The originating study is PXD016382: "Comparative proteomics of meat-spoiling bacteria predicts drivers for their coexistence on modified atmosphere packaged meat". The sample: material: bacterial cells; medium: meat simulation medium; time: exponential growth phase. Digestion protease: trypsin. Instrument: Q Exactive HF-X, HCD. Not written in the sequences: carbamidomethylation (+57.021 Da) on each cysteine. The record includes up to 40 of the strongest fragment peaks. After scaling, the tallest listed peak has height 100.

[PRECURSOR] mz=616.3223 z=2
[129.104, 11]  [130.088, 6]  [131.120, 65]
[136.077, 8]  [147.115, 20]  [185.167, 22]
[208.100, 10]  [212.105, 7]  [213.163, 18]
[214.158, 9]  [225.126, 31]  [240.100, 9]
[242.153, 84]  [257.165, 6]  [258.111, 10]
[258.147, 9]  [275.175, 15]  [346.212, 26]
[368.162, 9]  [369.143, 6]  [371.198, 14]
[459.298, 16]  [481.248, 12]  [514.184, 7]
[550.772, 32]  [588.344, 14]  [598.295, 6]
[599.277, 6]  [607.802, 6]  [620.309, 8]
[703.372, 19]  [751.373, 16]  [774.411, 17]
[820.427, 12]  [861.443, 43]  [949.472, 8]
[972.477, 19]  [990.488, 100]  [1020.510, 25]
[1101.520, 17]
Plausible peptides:
* LQESADELAQK 99%
Modified residues: none; Calculated monoisotopic mass: 1230.6092 Da; Intensity explained: 69%; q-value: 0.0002; From protein: 3D domain-containing protein (RAK27_03570, A0AAW9JQH2); Organism: Carnobacterium maltaromaticum; Residues the ladder does not order: L1-Q2
Assigned peaks: y1 at 147.12, y2 at 275.18, y3 at 346.21, y4 at 459.30, y5 at 588.34, y6 at 703.37, y7 at 774.41, y8 at 861.44, y9 at 990.49, b2 at 242.15, b3 at 371.20, y1-H2O at 129.10, y1-NH3 at 130.09, y2-H2O at 257.17, y2-NH3 at 258.15, y9-H2O at 972.48, y10-NH3 at 1101.52, y10-H2O++ at 550.77, b2-NH3 at 225.13, a2 at 214.16, precursor-NH3++ at 607.80, int(QE-H2O) at 240.10, int(QE) at 258.11